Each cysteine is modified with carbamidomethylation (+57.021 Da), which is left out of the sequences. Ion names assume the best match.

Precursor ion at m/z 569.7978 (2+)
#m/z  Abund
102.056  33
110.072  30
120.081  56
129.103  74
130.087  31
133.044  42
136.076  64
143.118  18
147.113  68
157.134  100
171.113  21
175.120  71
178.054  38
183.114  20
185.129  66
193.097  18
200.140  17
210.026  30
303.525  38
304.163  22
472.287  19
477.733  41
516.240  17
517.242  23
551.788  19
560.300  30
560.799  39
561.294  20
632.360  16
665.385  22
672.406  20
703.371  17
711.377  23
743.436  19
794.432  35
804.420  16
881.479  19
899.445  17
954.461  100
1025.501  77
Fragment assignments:
157.134  a2
954.461  y7
1025.501  y8
129.103  y1-H2O
147.113  y1
185.129  b2
136.076  Imm-Y
133.044  Imm-C(cam)
477.733  y7²⁺
794.432  y6
102.056  Imm-E
130.087  y1-NH3
665.385  y5
Leading candidate: IACEEYLIK (confidence 0.99)
Monoisotopic mass: 1137.5740 Da
Share of listed intensity explained: 52%
From protein: Nucleoside-diphosphate-sugar epimerase (DFP98_12739, A0A3D9IMM2)
Location: 129-137
Neutral mass: 1137.581 Da
Order not fixed by the main ion series: E5-I8

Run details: The sample originates from Cohnella sp. Sample conditions: strain: 56 VKM B-36720; genome: JAZDQE000000000; material: culture supernatant (secretome); extract: in-gel tryptic digest. Digestion enzyme: trypsin. MS/MS on Q Exactive HF, fragmentation by HCD.